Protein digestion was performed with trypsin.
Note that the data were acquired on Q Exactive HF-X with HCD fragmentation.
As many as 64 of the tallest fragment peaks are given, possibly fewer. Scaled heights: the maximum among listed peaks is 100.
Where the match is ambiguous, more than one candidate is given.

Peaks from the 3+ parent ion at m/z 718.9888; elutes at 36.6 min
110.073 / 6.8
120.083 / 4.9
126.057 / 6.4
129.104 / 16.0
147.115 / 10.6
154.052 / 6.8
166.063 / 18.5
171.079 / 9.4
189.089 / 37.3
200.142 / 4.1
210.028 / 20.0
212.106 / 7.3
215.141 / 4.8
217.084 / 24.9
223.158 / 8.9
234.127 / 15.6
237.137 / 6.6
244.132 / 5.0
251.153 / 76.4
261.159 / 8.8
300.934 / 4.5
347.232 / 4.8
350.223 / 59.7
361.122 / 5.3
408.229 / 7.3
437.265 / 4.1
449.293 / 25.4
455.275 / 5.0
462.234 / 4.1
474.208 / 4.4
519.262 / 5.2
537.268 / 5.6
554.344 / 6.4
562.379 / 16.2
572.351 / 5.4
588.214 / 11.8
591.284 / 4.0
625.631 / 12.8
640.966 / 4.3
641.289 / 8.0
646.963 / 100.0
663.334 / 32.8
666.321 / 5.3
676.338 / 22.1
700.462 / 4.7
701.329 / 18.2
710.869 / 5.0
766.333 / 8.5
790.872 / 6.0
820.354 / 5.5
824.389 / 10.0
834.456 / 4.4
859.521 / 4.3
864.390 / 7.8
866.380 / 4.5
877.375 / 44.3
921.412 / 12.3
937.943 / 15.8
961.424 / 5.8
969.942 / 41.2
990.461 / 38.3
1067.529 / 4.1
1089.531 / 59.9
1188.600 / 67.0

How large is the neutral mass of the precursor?
2153.945 Da = 3 × (m/z − 1.00728).

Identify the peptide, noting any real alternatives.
{"SEPNM[Oxidation]NDERELSAEEFNK": 0.99}

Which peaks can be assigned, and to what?
| m/z | ion |
|---|---|
| 147.12 | y1+ |
| 261.16 | y2+ |
| 408.23 | y3+ |
| 537.27 | y4+ |
| 666.32 | y5+ |
| 824.39 | y7+ |
| 676.34 | y11++ |
| 790.87 | y13++ |
| 864.39 | y14++ |
| 921.41 | y15++ |
| 969.94 | y16++ |
| 646.96 | y16+++ |
| 217.08 | b2+ |
| 129.10 | y1-H2O+ |
| 244.13 | y2-NH3+ |
| 519.26 | y4-H2O+ |
| 937.94 | y16-CH4SO++ |
| 961.42 | y16-NH3++ |
| 189.09 | a2+ |
| 588.21 | int PNM[Oxidation]ND |
| 120.08 | Imm-F |
Another precursor seems to contribute: IHVVLGNDETGER [z=2] - b2+ 251.15, b3+ 350.22, b4+ 449.29, y4+ 462.23, b5+ 562.38, y5+ 591.28, y7+ 820.35, y8+ 877.38, y9+ 990.46, y10+ 1089.53, y11+ 1188.60